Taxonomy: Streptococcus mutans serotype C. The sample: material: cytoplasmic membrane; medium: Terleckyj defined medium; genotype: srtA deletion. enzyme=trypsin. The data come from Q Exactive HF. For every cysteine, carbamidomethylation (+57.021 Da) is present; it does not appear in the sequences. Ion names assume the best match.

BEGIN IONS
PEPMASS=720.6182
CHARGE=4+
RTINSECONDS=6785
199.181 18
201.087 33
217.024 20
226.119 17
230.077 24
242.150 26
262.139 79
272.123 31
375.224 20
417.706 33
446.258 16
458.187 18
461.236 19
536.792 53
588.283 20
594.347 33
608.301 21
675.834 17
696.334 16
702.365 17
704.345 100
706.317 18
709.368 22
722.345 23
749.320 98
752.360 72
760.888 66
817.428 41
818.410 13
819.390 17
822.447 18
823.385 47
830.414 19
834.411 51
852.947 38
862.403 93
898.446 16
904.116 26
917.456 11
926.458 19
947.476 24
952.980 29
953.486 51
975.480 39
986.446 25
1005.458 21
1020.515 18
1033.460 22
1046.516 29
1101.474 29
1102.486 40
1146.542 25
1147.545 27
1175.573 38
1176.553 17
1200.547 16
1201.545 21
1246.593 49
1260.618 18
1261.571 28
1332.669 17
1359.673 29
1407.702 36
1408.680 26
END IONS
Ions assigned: 262.139 (y2); 375.224 (y3); 446.258 (y4); 702.365 (y6); 536.792 (y9++); 675.834 (y11++); 1407.702 (y12); 704.345 (y12++); 760.888 (y13++); 817.428 (y14++); 852.947 (y15++); 917.456 (y16++); 952.980 (y17++); 749.320 (b7); 862.403 (b8); 975.480 (b9); 1046.516 (b10); 1175.573 (b11); 1246.593 (b12); 1359.673 (b13); 1332.669 (y11-H2O); 834.411 (a8); 201.087 (int AE); 272.123 (int AEA); 953.486 (y17++ 13C)
Match: AVDNVNNIIAEALIGYDVRDQQAIDK + a sodium ion in place of a proton (+21.982 Da) (site open) (0.90)
Source protein: Enolase (eno, Q8DTS9); Species: Streptococcus mutans; Observed mass: 2878.444 Da